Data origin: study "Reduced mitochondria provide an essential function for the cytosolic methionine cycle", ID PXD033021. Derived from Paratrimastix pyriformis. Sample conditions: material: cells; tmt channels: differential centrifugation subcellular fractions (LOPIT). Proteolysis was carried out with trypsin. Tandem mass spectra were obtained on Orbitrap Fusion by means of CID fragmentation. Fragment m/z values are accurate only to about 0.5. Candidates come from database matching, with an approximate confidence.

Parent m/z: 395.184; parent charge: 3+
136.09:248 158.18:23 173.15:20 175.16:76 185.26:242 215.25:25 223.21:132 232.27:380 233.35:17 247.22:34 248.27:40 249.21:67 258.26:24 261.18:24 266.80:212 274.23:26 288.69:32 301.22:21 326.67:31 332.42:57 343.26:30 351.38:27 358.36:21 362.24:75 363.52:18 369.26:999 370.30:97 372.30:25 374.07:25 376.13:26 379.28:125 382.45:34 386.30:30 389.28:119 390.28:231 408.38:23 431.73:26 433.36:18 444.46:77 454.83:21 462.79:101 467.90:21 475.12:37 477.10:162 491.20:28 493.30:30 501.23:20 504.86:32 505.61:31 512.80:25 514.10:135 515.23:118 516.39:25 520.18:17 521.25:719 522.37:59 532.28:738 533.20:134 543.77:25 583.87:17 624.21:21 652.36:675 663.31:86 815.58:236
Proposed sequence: (+229.16)-C(+57.02)MMYHGR (prob. 99%)
Mods: a TMT 6/10/11-plex tag on the N-terminus and carbamidomethylation on C1
Calculated monoisotopic mass: 1182.5299 Da
Share of listed intensity explained: 71%
Bond coverage: 6 of 6
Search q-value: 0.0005
Organism: Paratrimastix pyriformis
Neutral mass: 1182.530 Da
Specificity: one end was not made by the enzyme
Annotation: y1 (175.16); y2 (232.27); y3 (369.26); y3++ (185.26); y4 (532.28); y4++ (266.80); y5 (663.31); b1 (390.28); b2 (521.25); b3 (652.36); b5++ (477.10); y1-NH3 (158.18); a1 (362.24); a2 (493.30); Imm-Y (136.09); y3 isotope (370.30); b2 isotope (522.37); y4 isotope (533.20)